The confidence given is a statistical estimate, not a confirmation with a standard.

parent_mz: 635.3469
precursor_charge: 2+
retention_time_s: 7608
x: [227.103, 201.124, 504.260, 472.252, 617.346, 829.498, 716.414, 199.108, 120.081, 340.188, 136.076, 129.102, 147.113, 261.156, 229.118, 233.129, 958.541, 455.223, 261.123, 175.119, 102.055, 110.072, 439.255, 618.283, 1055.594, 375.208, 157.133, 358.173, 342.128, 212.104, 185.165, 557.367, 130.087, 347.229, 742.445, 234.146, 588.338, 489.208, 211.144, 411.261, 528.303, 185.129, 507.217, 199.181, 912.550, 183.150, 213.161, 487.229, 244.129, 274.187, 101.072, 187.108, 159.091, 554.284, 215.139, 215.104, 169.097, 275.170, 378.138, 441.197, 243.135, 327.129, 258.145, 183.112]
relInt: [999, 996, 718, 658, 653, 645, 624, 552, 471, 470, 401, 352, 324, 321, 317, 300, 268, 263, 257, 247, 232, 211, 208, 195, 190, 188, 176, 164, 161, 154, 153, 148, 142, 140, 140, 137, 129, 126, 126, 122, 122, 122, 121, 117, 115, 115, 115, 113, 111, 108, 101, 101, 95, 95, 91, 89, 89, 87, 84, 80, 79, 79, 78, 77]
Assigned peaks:
175.119	y1 +R
504.260	y4 +PTM
617.346	y5 +L
716.414	y6 +V
829.498	y7 +L
958.541	y8 +E
1055.594	y9 +P
528.303	y9++
215.104	b2 +VD
441.197	b4 +PE
554.284	b5 +L
487.229	y4-NH3
187.108	a2
340.188	internal PEL
342.128	internal DPE
411.261	internal VLPT
439.255	internal PELV
102.055	imm E
Candidate peptides:
1. VDPELVLPTMR | 99%
Formula: C56H96N14O17S
Monoisotopic mass: 1268.6799 Da
Bond coverage: 7 of 10
Protein match: DNA topoisomerase (top-3b, H1UBJ9)
Residues: 554-564
Precursor neutral mass: 1268.679 Da

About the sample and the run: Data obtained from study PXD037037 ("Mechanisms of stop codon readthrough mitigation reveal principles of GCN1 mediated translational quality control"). Species in the dataset: Caenorhabditis elegans and Homo sapiens. The protease used was trypsin. Tandem mass spectra were obtained on Q Exactive HF by means of HCD fragmentation.